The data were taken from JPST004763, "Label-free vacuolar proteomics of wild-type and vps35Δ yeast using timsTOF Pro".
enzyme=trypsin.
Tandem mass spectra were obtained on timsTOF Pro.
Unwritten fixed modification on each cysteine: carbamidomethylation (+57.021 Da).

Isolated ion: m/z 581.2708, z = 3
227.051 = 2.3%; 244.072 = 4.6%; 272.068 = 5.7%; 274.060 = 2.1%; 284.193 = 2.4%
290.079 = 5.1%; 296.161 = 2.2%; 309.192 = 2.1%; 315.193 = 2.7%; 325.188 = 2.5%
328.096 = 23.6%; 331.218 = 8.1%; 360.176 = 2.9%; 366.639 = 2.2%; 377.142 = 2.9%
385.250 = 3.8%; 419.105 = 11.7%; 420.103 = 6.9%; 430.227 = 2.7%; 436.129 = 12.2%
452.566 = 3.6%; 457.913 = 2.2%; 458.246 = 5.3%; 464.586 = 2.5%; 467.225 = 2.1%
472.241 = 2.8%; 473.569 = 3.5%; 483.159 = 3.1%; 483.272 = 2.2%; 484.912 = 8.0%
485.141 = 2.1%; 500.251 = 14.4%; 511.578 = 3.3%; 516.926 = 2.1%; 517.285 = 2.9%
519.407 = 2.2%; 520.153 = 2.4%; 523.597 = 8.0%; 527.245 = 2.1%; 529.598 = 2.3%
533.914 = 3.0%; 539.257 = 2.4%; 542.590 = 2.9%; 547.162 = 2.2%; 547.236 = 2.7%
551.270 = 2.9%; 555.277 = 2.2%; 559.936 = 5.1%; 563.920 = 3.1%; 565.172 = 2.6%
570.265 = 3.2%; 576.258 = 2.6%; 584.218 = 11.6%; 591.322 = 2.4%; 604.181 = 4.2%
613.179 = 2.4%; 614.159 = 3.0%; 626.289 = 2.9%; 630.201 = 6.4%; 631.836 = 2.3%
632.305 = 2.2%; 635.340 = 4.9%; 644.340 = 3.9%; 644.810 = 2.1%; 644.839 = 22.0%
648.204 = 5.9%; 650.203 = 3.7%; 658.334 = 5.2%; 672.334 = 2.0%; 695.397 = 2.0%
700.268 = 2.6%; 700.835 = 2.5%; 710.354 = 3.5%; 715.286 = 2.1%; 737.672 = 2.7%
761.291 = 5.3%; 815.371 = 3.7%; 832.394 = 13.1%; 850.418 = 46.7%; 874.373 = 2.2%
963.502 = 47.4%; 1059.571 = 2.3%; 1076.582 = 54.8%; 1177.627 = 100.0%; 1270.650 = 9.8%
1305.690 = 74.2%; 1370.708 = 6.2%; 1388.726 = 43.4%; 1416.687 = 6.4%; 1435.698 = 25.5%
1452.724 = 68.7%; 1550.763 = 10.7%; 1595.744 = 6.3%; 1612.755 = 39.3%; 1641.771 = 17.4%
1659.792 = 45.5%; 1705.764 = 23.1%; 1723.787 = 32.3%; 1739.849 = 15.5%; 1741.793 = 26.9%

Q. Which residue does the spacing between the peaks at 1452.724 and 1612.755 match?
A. Delta = 160.031; match: cysteine (C) with carbamidomethylation (residue mass 160.031).

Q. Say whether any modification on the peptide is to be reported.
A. Yes. On the peptide: oxidation on M3.

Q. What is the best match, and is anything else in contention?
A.
  ECM[Oxidation]QTLLGFEADRR, probability 99%

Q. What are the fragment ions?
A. 331.218 (y2), 517.285 (y4), 850.418 (y7), 963.502 (y8), 1076.582 (y9), 1177.627 (y10), 1305.690 (y11), 1452.724 (y12), 484.912 (y12+++), 1612.755 (y13), 290.079 (b2), 565.172 (b4), 500.251 (y4-NH3), 832.394 (y7-H2O), 644.340 (y11-H2O++), 644.839 (y11-NH3++), 1388.726 (y12-CH4SO), 1435.698 (y12-NH3), 1595.744 (y13-NH3), 272.068 (b2-H2O), 419.105 (b3-H2O), 547.162 (b4-H2O), 648.204 (b5-H2O), 761.291 (b6-H2O), 874.373 (b7-H2O), 559.936 (p-CH4SO+++), 1741.793 (p), 436.129 (internal CM[Oxidation]Q)